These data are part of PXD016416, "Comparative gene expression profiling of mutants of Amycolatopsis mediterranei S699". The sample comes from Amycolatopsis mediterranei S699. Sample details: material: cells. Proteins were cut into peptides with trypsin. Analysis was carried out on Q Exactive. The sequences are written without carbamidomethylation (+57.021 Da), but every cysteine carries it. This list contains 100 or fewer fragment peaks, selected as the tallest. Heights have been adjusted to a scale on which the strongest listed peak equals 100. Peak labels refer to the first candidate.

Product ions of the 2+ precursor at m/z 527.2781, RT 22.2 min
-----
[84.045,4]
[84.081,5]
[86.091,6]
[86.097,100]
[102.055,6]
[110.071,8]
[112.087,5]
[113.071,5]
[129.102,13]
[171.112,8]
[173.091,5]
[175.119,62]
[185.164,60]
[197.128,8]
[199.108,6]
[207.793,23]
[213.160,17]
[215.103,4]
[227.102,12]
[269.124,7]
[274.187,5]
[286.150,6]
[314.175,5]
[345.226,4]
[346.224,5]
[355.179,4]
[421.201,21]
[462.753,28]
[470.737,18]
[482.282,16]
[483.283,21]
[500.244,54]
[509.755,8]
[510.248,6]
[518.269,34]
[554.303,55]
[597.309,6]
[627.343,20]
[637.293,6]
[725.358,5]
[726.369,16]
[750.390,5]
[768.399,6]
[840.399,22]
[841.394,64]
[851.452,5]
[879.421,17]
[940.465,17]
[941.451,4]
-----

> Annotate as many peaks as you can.
y1: 175.119
y4: 554.303
y6: 768.399
y7 2+: 462.753
b2: 286.150
b4: 500.244
b6: 750.390
b7: 879.421
b2-NH3: 269.124
a1: 102.055
prec-H2O 2+: 518.269
internal VD: 215.103
immonium E-H2O: 84.045
immonium L/I: 86.097
immonium H: 110.071
immonium R-NH3: 112.087

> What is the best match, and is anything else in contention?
{"ERVDHLER": "99%"}

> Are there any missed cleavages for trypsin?
The number of missed sites is 1: after R2.

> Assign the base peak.
Peak m/z 86.097 -> immonium L/I: the immonium ion of leucine or isoleucine.

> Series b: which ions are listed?
b2, b4, b6 and b7.